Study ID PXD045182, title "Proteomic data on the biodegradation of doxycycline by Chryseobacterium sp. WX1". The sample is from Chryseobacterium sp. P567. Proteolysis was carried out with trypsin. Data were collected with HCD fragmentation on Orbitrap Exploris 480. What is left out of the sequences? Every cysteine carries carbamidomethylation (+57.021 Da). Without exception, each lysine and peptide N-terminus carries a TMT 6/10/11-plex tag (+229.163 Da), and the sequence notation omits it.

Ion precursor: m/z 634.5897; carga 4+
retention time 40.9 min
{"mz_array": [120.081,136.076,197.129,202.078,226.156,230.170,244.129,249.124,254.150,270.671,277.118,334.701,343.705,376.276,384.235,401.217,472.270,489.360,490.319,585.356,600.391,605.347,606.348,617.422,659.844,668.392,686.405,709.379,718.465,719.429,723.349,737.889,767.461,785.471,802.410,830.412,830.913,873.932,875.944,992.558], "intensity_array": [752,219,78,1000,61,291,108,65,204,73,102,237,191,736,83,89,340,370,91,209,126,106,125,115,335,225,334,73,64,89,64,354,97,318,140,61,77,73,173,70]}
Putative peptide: NQITVFEGVGSFESATQIK and a sodium ion in place of a proton (+21.982 Da), position not fixed by the fragments, probable, 90%
Measured neutral mass: 2534.330 Da
Ion assignments: 120.081 -> imm F; 230.170 -> tag ion; 244.129 -> internal-VGS; 249.124 -> internal-FE-CO; 277.118 -> internal-FE; 376.276 -> y1; 472.270 -> b2; 489.360 -> y2; 585.356 -> b3; 600.391 -> y3-NH3; 617.422 -> y3; 659.844 -> y10 2+; 668.392 -> b4-H2O; 686.405 -> b4; 709.379 -> y11 2+; 718.465 -> y4; 737.889 -> y12 2+; 767.461 -> b5-H2O; 785.471 -> b5; 802.410 -> y13 2+; 875.944 -> y14 2+